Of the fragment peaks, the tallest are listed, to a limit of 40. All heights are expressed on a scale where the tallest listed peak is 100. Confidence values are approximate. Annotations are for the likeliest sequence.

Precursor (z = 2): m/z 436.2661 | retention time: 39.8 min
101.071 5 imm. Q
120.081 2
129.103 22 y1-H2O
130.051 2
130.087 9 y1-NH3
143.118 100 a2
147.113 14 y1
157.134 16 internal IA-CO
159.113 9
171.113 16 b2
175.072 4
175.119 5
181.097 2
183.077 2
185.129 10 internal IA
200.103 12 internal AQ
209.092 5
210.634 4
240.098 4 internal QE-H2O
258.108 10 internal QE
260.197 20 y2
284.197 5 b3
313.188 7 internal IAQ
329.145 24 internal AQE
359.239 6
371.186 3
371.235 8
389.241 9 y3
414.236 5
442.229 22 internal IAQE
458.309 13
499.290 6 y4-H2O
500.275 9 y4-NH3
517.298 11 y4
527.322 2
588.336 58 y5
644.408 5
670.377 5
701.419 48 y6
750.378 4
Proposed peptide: GIIAQEIK, very high
PTMs: none; Chemical formula: C39H70N10O12; Monoisotopic mass: 870.5175 Da; Error: +0.2 ppm; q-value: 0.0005; Protein: Peptidase, M16 family (CD630_26600, Q182Z3); Observed mass: 870.518 Da

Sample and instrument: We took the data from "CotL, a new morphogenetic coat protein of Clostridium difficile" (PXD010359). The sample originates from Clostridioides difficile 630. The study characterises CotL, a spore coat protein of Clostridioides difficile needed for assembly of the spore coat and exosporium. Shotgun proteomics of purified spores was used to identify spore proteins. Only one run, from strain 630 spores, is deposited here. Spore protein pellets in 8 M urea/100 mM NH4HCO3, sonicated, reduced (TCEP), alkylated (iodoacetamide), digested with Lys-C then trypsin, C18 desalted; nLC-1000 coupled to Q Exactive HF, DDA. Recorded for this sample: strain: 630; material: spores; extract: total spore proteins, urea 8 M. The proteins had been digested by trypsin. MS instrument: Q Exactive HF | fragmentation: HCD.